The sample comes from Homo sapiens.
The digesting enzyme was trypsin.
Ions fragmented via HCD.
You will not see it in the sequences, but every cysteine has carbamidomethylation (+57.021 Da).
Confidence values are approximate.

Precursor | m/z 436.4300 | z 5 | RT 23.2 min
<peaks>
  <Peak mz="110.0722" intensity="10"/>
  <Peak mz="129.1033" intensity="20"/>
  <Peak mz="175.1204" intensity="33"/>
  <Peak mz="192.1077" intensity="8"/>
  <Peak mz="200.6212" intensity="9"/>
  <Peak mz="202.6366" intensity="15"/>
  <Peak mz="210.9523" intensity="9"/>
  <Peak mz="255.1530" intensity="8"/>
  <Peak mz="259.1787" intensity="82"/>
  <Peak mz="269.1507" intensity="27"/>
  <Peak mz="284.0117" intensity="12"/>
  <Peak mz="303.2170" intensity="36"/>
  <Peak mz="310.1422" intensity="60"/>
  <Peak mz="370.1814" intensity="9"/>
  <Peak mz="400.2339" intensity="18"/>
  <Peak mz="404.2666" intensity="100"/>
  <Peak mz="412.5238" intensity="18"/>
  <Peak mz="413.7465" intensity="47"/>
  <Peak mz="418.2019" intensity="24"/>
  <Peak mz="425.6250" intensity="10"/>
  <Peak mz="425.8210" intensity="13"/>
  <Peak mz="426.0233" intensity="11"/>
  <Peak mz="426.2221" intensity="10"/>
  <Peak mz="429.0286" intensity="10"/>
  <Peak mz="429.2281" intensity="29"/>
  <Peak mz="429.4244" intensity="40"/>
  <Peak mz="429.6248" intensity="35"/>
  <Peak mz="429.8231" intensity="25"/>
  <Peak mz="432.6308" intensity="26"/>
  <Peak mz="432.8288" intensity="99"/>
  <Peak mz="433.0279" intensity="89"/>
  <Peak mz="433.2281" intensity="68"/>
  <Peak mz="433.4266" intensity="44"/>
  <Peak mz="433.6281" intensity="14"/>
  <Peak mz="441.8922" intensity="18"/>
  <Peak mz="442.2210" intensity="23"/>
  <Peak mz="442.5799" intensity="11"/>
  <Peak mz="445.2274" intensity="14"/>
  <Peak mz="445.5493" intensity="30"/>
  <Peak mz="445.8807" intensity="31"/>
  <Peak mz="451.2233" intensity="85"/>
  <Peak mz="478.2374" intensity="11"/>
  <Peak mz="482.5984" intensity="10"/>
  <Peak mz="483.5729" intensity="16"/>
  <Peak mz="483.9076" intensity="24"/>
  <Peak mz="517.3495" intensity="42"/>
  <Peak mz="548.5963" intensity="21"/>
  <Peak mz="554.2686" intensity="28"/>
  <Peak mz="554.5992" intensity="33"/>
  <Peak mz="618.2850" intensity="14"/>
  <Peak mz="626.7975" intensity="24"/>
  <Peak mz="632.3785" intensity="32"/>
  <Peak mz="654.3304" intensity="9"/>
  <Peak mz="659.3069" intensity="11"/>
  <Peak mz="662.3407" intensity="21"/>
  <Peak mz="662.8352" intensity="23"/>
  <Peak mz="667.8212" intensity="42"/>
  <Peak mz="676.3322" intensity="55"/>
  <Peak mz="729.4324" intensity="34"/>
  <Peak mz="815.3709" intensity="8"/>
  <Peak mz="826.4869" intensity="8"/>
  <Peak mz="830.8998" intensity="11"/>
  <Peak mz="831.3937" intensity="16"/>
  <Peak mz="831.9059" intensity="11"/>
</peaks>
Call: KRDHSN(deam)NDREVPPDLTKR
Certainty: likely
Close rivals: KRDHSNN(deam)DREVPPDLTKR (unlikely); KRDHSNNDREVPPDLTKR selected as M+1 (unlikely)
Species: Homo sapiens; Observed mass: 2177.114 Da
What each peak is (first sequence):
immonium H	110.0722
y(1)	175.1204
b(3)-NH3++	192.1077
b(3)++	200.6212
y(3)++	202.6366
y(4)++	259.1787
b(4)++	269.1507
y(2)	303.2170
internal PPD	310.1422
b(6)++	370.1814
b(3)	400.2339
y(3)	404.2666
y(7)++	413.7465
b(7)-H2O++	418.2019
parent-H2O^5	432.8288
parent-NH3^5	433.0279
parent-NH3^5 iso1	433.2281
parent-NH3^5 iso2	433.4266
parent-NH3^5 iso3	433.6281
y(11)+++	442.5799
b(12)+++	483.9076
y(4)	517.3495
b(14)+++	554.5992
b(10)-H2O++	618.2850
y(5)	632.3785
b(11)-H2O++	667.8212
y(6)	729.4324
y(7)	826.4869
b(14)++	831.3937